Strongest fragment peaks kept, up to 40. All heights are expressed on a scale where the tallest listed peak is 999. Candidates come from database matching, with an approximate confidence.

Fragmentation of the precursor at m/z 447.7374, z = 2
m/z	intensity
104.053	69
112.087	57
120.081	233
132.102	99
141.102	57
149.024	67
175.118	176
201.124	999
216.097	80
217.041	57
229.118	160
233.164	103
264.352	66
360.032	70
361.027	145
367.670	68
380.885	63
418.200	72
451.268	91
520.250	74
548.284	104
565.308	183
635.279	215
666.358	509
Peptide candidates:
- DLTNYLR (fairly high)
Formula: C39H63N11O13 | Theoretical neutral mass: 893.4607 Da | Neutral mass: 893.460 Da | Residues whose order the peaks leave open: D1-L2, Y5-L6
Fragment ions: {"imm(R-NH3)": 112.087, "y1": 175.118, "a2": 201.124, "internal TN": 216.097, "b2": 229.118, "y3": 451.268, "y4-NH3": 548.284, "y4": 565.308, "y5": 666.358}

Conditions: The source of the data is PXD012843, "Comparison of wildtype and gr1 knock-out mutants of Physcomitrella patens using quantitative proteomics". Organism(s): Physcomitrium patens. The study asks how loss of the plastid/mitochondrial glutathione reductase GR1 affects the moss proteome and redox balance. Wild-type background (redox sensor line) and gr1 knockout protonema were metabolically labelled with 15N and mixed, under low light or after 1 h of high light, with one label swap per light condition. Experimental condition: material: protonema; treatment: low light; mixed genotypes: wild type background (plastid roGFP2 sensor line) and gr1 knockout. Enzymatic digestion was performed using trypsin. Data were collected with HCD fragmentation on Q Exactive.